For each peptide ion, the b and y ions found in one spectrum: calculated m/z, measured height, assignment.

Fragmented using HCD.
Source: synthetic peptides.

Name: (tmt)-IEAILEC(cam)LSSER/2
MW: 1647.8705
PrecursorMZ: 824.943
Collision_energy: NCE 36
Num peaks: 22
175.119 72 y1
304.162 7 y2
343.254 75 b1
391.194 8 y3
472.297 82 b2
478.226 17 y4
543.334 74 b3
591.310 11 y5
656.418 87 b4
751.340 48 y6
769.502 62 b5
880.383 29 y7
898.545 72 b6
993.467 52 y8
1058.575 32 b7
1106.551 32 y9
1171.659 16 b8
1177.588 64 y10
1258.691 10 b9
1306.631 100 y11
1345.724 1 b10
1474.766 20 b11

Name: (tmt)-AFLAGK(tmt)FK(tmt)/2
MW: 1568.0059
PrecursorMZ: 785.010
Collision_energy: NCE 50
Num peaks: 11
301.207 100 b1
376.276 17 y1
448.276 73 b2
523.344 14 y2
561.360 28 b3
632.397 10 b4
689.418 6 b5
880.602 2 y3
937.624 4 y4
1008.661 4 y5
1046.676 1 b6

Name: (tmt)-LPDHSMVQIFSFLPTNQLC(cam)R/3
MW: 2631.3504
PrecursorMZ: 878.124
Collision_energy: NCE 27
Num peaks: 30
175.119 4 y1
335.150 2 y2
343.254 4 b1
346.700 2 b4^2
390.216 9 b5^2
444.721 16 y7^2
455.736 15 b6^2
501.263 4 y8^2
505.271 24 b7^2
569.300 99 b8^2
576.292 2 y4
625.842 68 b9^2
692.393 2 b4
699.376 33 b10^2
742.892 24 b11^2
779.425 2 b5
791.383 3 y6
816.426 11 b12^2
872.968 15 b13^2
888.436 100 y7
910.465 4 b6
1001.520 18 y8
1009.534 7 b7
1137.592 3 b8
1148.588 12 y9
1149.611 7 b18^2
1235.620 18 y10
1250.677 3 b9
1382.688 15 y11
1495.773 4 y12

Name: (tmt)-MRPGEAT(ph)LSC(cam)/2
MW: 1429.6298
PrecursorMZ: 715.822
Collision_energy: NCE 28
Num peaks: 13
179.048 87 y1
266.081 100 y2
379.165 19 y3
400.718 55 b5^2
436.237 54 b6^2
517.312 92 b2
526.744 33 b7^2
583.286 17 b8^2
626.802 68 b9^2
671.386 18 b4
800.429 25 b5
871.466 30 b6
914.333 33 y8

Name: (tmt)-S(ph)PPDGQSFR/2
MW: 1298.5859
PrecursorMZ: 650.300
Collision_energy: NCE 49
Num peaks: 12
175.119 63 y1
322.187 13 y2
397.169 17 b1
403.693 1 y7^2
409.219 9 y3
452.220 2 y8^2
537.278 2 y4
594.299 100 y5
706.301 1 b4
709.326 8 y6
806.379 17 y7
903.432 16 y8

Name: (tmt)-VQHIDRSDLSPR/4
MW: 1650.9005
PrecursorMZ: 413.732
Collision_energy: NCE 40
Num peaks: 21
136.589 2 y2^2
175.119 65 y1
272.172 35 y2
297.682 10 b3^2
326.861 3 b6^3
329.239 100 b1
354.224 1 b4^2
359.204 26 y3
394.214 11 b8^3
399.211 3 y10^3
411.737 6 b5^2
415.728 30 y7^2
457.297 96 b2
472.288 55 y4
529.783 33 y9^2
590.817 12 b8^2
594.356 19 b3
598.313 6 y10^2
674.347 20 y6
707.440 2 b4
822.467 2 b5

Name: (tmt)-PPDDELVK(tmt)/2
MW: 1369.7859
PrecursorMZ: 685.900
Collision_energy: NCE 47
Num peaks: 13
327.223 10 b1
376.276 100 y1
475.344 37 y2
539.303 38 b3
588.428 18 y3
654.330 49 b4
717.471 16 y4
783.372 27 b5
832.498 9 y5
896.456 10 b6
947.525 3 y6
995.525 3 b7
1044.578 8 y7

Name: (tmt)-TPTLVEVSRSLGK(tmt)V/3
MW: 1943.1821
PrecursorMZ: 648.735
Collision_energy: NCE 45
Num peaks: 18
331.218 100 b1
475.344 16 y2
488.311 8 y7^2
529.318 36 b3
532.366 54 y3
537.845 10 y8^2
642.402 70 b4
645.450 17 y4
650.377 6 b10^2
651.901 9 y10^2
708.443 10 y11^2
732.482 33 y5
741.471 29 b5
758.967 10 y12^2
807.493 53 y13^2
870.513 34 b6
1203.726 8 y9
1302.794 8 y10

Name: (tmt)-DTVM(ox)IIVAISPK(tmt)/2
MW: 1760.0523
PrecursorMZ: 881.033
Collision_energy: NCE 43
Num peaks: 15
345.197 44 b1
376.276 42 y1
446.245 49 b2
473.328 100 y2
545.313 44 b3
560.361 39 y3
673.445 11 y4
692.349 20 b4
744.482 12 y5
805.433 11 b5
843.550 5 y6
918.517 5 b6
956.634 3 y7
1017.585 2 b7
1088.622 2 b8

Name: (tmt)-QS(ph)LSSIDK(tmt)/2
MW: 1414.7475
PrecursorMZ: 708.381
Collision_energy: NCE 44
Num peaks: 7
358.229 44 b1
376.276 100 y1
491.303 24 y2
604.387 10 y3
691.419 13 y4
778.451 21 y5
891.535 6 y6

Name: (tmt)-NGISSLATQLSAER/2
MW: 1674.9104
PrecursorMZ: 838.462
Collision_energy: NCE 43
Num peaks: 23
175.119 100 y1
304.162 7 y2
344.213 81 b1
375.199 10 y3
401.235 76 b2
462.231 12 y4
514.319 27 b3
575.315 7 y5
601.351 24 b4
688.383 42 b5
703.373 7 y6
801.467 23 b6
804.421 6 y7
872.504 19 b7
875.458 7 y8
973.552 8 b8
988.542 4 y9
1075.574 5 y10
1101.610 4 b9
1162.606 10 y11
1275.690 2 y12
1332.712 3 y13
1501.806 4 b13

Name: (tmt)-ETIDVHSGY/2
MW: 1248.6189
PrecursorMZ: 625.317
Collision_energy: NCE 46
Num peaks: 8
182.081 4 y1
239.103 2 y2
359.213 15 b1
460.260 21 b2
463.194 1 y4
573.345 9 b3
688.371 100 b4
787.440 5 b5